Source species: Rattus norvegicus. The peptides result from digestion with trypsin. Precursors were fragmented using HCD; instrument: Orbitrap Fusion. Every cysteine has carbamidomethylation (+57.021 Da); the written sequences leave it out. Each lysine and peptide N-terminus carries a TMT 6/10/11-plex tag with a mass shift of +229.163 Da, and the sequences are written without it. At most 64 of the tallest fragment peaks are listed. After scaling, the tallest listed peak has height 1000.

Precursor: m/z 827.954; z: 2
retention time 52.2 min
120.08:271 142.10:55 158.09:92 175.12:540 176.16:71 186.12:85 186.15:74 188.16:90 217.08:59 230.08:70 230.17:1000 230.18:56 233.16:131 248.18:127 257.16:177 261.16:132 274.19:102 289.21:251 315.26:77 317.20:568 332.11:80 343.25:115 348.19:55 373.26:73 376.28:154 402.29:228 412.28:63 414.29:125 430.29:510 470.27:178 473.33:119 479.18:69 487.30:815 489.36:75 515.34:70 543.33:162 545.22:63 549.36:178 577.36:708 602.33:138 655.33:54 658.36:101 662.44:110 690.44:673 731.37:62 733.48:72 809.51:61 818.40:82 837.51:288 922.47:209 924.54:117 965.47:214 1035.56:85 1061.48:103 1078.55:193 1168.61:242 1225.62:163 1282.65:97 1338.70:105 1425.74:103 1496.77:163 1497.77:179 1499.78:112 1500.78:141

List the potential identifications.
SLFLFSEDNVVR
Confidence: very high

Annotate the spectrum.
120.08 [immonium F], 158.09 [y1-NH3], 175.12 [y1], 217.08 [SE internal], 230.08 [DN internal], 230.17 [cleaved tag], 233.16 [LF-CO internal], 257.16 [y2-NH3], 261.16 [LF internal], 274.19 [y2], 289.21 [a1], 317.20 [b1], 332.11 [SED internal], 348.19 [LFS internal], 373.26 [y3], 402.29 [a2], 412.28 [b2-H2O], 430.29 [b2], 470.27 [y4-NH3], 479.18 [FSED internal], 487.30 [y4], 549.36 [a3], 577.36 [b3], 602.33 [y5], 662.44 [a4], 690.44 [b4], 731.37 [y6], 809.51 [a5], 818.40 [y7], 837.51 [b5], 924.54 [b6], 965.47 [y8], 1078.55 [y9], 1168.61 [b8], 1225.62 [y10], 1282.65 [b9], 1338.70 [y11]

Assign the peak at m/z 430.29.
For m/z 430.29, the assignment is b2: the first 2 residues (SL), charge 1+.

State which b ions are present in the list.
b1, b2, b3, b4, b5, b6, b8 and b9.

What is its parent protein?
Voltage-dependent P/Q-type calcium channel subunit alpha-1A (Cacna1a, P54282), residues 79 to 90.

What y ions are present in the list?
y1, y2, y3, y4, y5, y6, y7, y8, y9, y10 and y11.